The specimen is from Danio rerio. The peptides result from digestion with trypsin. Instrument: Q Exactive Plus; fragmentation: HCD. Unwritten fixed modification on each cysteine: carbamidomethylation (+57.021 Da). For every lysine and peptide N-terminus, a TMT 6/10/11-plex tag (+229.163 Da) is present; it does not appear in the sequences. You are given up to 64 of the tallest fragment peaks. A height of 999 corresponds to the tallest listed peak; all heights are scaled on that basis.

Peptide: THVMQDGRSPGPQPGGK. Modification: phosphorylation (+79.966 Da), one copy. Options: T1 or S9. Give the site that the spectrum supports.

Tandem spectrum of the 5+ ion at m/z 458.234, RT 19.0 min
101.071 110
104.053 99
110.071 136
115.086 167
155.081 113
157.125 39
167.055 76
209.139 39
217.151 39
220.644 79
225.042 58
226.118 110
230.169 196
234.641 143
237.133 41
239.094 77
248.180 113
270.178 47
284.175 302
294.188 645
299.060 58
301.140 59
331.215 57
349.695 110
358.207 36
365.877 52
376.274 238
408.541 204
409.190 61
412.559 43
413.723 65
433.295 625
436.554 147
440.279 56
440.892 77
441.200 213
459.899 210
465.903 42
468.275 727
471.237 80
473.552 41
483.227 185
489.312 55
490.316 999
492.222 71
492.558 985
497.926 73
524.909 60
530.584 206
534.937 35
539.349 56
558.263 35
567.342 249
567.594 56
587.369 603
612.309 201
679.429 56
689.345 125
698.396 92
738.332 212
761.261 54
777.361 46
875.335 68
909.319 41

Localized to S9: THVMQDGRS[Phospho]PGPQPGGK. For b3^2 at 284.175, b2 at 468.275 and b3 at 567.342, S9 gives a match and placement on T1 gives none.

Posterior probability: 0.99
Fragment ions: {"imm. Q": 101.071, "imm. M": 104.053, "imm. H": 110.071, "int(PG)": 155.081, "int(HV-CO)": 209.139, "y2^2": 217.151, "int(PQ)": 226.118, "cleaved tag": 230.169, "b2^2": 234.641, "int(HV)": 237.133, "b3^2": 284.175, "y4^2": 294.188, "b1": 331.215, "b4^2": 349.695, "y1": 376.274, "b5^2": 413.723, "y2": 433.295, "a2": 440.279, "b9^3": 441.200, "b2": 468.275, "b6^2": 471.237, "b10^3": 473.552, "y3": 490.316, "b11^3": 492.558, "b12^3": 524.909, "y13^3": 530.584, "a3": 539.349, "b3": 567.342, "b13^3": 567.594, "y4": 587.369, "b9-H3PO4^2": 612.309, "b11-H3PO4^2": 689.345, "b11^2": 738.332}